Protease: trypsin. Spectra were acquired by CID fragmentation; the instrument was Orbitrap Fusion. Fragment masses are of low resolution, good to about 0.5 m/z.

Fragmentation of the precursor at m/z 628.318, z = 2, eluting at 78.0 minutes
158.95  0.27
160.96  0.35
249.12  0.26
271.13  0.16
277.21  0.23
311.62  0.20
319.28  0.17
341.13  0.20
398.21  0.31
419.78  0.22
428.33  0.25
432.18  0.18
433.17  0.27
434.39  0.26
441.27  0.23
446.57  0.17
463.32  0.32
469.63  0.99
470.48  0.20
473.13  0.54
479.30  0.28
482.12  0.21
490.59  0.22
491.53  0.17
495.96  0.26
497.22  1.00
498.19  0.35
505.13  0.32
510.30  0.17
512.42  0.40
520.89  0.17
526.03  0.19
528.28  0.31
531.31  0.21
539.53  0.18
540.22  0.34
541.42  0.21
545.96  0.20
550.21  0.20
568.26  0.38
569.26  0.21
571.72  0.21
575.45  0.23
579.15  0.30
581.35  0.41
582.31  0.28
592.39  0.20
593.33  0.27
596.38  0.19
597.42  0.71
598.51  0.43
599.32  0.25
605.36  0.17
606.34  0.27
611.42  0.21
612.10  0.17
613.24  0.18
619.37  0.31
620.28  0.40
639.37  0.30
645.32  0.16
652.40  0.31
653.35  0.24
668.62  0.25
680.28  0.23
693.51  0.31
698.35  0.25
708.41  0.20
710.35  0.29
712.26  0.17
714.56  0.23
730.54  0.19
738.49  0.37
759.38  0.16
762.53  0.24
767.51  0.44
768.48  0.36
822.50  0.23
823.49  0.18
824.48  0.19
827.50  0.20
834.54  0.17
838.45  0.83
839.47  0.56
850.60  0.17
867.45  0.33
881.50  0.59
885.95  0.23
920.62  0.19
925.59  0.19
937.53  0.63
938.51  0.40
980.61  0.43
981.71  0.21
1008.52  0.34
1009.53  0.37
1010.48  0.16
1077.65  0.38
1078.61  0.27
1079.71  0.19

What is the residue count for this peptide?
15 residues in total.

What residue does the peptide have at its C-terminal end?
A = alanine.

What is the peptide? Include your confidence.
GGPEGVAAQAVASAA (prob. 99%)

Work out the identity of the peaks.
y2 at 160.96; y4 at 319.28; b4 at 341.13; b5 at 398.21; b6-H2O at 479.30; b6 at 497.22; b6 iso1 at 498.19; b7 at 568.26; prec-H2O^2 at 619.37; b8 at 639.37; y9 at 759.38; b9 at 767.51; b10 at 838.45; b10 iso1 at 839.47; b11 at 937.53; b11 iso1 at 938.51; b12 at 1008.52

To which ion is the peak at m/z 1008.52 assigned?
The peak at m/z 1008.52 is assigned to b12, which represents the first 12 residues (GGPEGVAAQAVA), charge 1+.

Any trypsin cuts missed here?
Count: 0.

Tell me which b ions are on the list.
b4, b5, b6, b7, b8, b9, b10, b11 and b12.

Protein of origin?
SWI/SNF-related matrix-associated actin-dependent regulator of chromatin subfamily A member 5 (SMARCA5, O60264), residues 35 to 49.